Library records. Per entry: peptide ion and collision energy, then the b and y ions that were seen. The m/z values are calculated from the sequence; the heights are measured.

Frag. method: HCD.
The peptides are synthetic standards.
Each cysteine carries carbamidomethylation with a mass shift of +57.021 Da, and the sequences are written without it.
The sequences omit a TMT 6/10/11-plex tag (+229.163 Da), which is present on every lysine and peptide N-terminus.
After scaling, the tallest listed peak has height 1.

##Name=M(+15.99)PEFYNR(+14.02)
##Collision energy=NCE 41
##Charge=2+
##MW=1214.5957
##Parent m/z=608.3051
     Mass intensity assignment
   839.40      1.00     y(6)+
   189.13      0.93     y(1)+
   613.31      0.48     y(4)+
   377.21      0.26     b(1)+
   466.24      0.10     y(3)+
   742.35      0.10     y(5)+
   303.18      0.08     y(2)+
   603.30      0.07     b(3)+
   750.37      0.06     b(4)+
   420.21      0.05    y(6)++

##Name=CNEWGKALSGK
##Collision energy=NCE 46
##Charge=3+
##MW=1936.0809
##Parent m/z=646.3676
     Mass intensity assignment
   633.29      1.00     b(3)+
   520.33      0.86     y(3)+
   390.20      0.63     b(1)+
   704.45      0.61     y(5)+
   433.30      0.58     y(2)+
   504.24      0.54     b(2)+
   376.28      0.44     y(1)+
   633.41      0.44     y(4)+
   876.39      0.36     b(5)+
   819.37      0.32     b(4)+
   617.33      0.27    b(6)++
   559.87      0.15    y(7)++
   709.39      0.10    b(8)++
  1233.65      0.07     b(6)+
   531.36      0.06    y(6)++
  1118.73      0.06     y(7)+
   752.90      0.05    b(9)++

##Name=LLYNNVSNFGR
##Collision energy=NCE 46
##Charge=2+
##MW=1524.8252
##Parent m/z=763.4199
     Mass intensity assignment
   343.25      1.00     b(1)+
   456.34      0.70     b(2)+
   175.12      0.40     y(1)+
   733.44      0.31     b(4)+
   619.40      0.29     b(3)+
   847.49      0.19     b(5)+
   232.14      0.12     y(2)+
   379.21      0.11     y(3)+
   580.28      0.08     y(5)+
   493.25      0.07     y(4)+
   679.35      0.04     y(6)+
   793.40      0.03     y(7)+
   907.44      0.03     y(8)+
  1070.50      0.03     y(9)+
  1183.59      0.02    y(10)+
   946.56      0.01     b(6)+

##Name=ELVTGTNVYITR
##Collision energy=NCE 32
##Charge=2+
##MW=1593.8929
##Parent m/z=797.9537
     Mass intensity assignment
   359.21      1.00     b(1)+
   472.30      0.87     b(2)+
  1024.54      0.87     y(9)+
   571.37      0.82     b(3)+
   944.53      0.59     b(7)+
  1236.69      0.59    y(11)+
  1043.59      0.50     b(8)+
  1123.61      0.50    y(10)+
   175.12      0.48     y(1)+
   923.49      0.39     y(8)+
   672.41      0.32     b(4)+
  1206.66      0.29     b(9)+
   830.48      0.20     b(6)+
   729.43      0.17     b(5)+
   276.17      0.12     y(2)+
  1420.79      0.12    b(11)+
   552.31      0.11     y(4)+
   765.43      0.11     y(6)+
  1319.74      0.09    b(10)+
   389.25      0.08     y(3)+
   651.38      0.08     y(5)+
   866.47      0.08     y(7)+

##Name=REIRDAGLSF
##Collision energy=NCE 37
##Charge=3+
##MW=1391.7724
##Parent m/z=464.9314
     Mass intensity assignment
   166.09      1.00     y(1)+
   514.30      0.89    b(7)++
   253.12      0.34     y(2)+
   570.84      0.31    b(8)++
   450.27      0.29    b(5)++
   485.79      0.14    b(6)++
   392.75      0.12    b(4)++
   614.35      0.12    b(9)++
   515.31      0.11     b(2)+
   386.27      0.06     b(1)+
   193.64      0.04    b(1)++
  1027.58      0.04     b(7)+
   258.16      0.03    b(2)++
   628.40      0.03     b(3)+
   314.70      0.01    b(3)++
   878.47      0.01     y(8)+

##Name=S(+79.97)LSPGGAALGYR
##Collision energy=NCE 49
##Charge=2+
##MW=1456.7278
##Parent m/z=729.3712
     Mass intensity assignment
   175.12      1.00     y(1)+
   861.46      0.21     y(9)+
   395.20      0.20     y(3)+
   397.17      0.17     b(1)+
   338.18      0.13     y(2)+
   764.40      0.12     y(8)+
   508.29      0.11     y(4)+
   597.28      0.05     b(3)+
   948.49      0.05    y(10)+
   707.38      0.04     y(7)+
   808.38      0.04     b(6)+
   650.36      0.03     y(6)+
   879.42      0.03     b(7)+
  1061.57      0.02    y(11)+

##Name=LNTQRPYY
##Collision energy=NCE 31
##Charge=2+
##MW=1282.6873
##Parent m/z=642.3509
     Mass intensity assignment
   421.76      1.00    b(5)++
   941.45      0.60     y(7)+
   442.20      0.40     y(3)+
   551.81      0.36    b(7)++
   686.40      0.31     b(4)+
   343.25      0.27     b(1)+
   457.30      0.26     b(2)+
   558.34      0.25     b(3)+
   842.50      0.15     b(5)+
   345.14      0.14     y(2)+
   827.40      0.13     y(6)+
   182.08      0.08     y(1)+
   726.36      0.07     y(5)+
   470.28      0.06    b(6)++
   598.30      0.06     y(4)+